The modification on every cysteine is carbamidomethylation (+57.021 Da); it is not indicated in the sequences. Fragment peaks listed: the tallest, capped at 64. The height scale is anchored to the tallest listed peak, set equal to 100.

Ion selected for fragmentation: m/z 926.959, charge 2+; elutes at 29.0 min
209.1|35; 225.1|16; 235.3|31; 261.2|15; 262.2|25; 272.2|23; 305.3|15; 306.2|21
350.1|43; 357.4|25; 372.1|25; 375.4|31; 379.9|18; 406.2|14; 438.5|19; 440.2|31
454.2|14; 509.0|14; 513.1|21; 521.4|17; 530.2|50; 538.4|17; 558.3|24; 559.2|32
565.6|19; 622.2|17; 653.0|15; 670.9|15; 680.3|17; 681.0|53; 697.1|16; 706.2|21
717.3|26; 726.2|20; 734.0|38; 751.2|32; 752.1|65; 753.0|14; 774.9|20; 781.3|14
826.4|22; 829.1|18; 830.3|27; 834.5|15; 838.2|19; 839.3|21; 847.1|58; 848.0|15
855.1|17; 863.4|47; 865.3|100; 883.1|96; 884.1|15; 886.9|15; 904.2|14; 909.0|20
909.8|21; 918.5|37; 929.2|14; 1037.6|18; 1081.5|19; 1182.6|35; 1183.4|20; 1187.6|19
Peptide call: SVYAHLTDKGNEYLDK, 99%
Formula: C82H125N21O28
Theoretical neutral mass: 1851.9003 Da
Backbone bonds with an ion: 9 of 15
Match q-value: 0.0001
Protein's organism: Bacillus subtilis
Neutral mass: 1851.903 Da
Stretches of unproven order: S1-Y3, A4-H5, D8-K9, N11-E12, D15-K16
Identified fragments:
530.2,a5
350.1,b3
1182.6,y10
375.4,y3
262.2,y2
558.3,b5
1183.4,y10 isotope
1081.5,y9
838.2,y7
538.4,y4
781.3,y6

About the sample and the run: The sample derives from Bacillus subtilis subsp. subtilis NCIB 3610 = ATCC 6051 = DSM 10. Experimental condition: strain: NCIB 3610; material: pellicle biofilm cells; time: 32 h. The digesting enzyme was trypsin. Fragmentation by HCD. Low-resolution MS/MS; allow 0.5 m/z on fragment masses.